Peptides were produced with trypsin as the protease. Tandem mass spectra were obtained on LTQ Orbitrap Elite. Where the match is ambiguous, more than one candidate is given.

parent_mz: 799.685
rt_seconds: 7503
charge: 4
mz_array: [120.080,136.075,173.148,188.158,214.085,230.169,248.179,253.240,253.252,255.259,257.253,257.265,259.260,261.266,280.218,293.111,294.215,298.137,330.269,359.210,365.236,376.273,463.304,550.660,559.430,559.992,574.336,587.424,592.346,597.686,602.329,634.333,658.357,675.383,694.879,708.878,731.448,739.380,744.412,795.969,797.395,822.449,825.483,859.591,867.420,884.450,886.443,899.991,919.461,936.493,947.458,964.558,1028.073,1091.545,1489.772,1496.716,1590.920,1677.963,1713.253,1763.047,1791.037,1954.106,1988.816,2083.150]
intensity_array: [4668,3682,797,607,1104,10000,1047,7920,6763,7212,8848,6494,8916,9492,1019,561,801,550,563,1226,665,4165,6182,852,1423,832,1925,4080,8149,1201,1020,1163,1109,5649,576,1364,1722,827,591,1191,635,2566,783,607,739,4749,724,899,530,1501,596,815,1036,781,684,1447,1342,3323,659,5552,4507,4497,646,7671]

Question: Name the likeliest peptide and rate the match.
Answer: {"(tmt)-K(tmt)PFSAK(tmt)DESLYEINFM(ox)ESK(tmt)": "very high"}

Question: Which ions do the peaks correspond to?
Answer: imm F 120.080, imm Y 136.075, intact tag 230.169, b1++ 294.215, y1 376.273, y2 463.304, a1 559.430, b9+++ 559.992, y3-H2O 574.336, b1 587.424, y3 592.346, b10+++ 597.686, int. K(tmt)DE 602.329, y4-CH4SO 675.383, b7++ 731.448, y4 739.380, b8++ 795.969, y5-CH4SO 822.449, y5 886.443, y6-CH4SO 936.493, b8 1590.920, b9 1677.963, a10 1763.047, b10 1791.037, b11 1954.106, b12 2083.150